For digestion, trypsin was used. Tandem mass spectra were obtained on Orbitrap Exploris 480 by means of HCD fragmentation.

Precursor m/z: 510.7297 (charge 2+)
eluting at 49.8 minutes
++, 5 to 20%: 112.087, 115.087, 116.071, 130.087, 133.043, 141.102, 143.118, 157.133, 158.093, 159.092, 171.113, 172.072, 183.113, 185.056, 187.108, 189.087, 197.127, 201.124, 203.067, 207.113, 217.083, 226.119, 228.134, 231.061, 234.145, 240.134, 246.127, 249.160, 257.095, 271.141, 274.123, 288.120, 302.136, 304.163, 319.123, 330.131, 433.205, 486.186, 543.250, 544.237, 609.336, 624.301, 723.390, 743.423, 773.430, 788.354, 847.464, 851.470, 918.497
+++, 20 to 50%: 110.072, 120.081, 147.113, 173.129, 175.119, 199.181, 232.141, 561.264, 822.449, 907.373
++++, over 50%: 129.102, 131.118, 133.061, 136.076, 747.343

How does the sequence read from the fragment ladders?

The precursor at m/z 510.7297 with charge 2+ has a neutral mass of 1019.445 Da.

y-ion series, C-terminus onward, starting at 19.018 (water plus a proton):
y1 175.119: +156.101 = R
y2 304.163: +129.044 = E
y3 433.205: +129.042 = E
y4 561.264: +128.059 = Q
y5 747.343: +186.079 = W
y6 907.373: +160.030 = C(+57.02)
The gap from the last y ion to the whole peptide (MH+) is 113.08, which corresponds to L/I

The spectrum is assigned to LC(cam)WQEER, calculated mass 1019.449 Da. The mass differences alone cannot distinguish L from I.

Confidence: 90%
Interpreted peaks:
m/z 112.09: imm. R-NH3
m/z 133.04: imm. C(cam)
m/z 158.09: y1-NH3
m/z 159.09: imm. W
m/z 175.12: y1
m/z 246.13: a2
m/z 274.12: b2
m/z 304.16: y2
m/z 433.21: y3
m/z 543.25: y4-H2O
m/z 544.24: y4-NH3
m/z 561.26: y4
m/z 747.34: y5
m/z 907.37: y6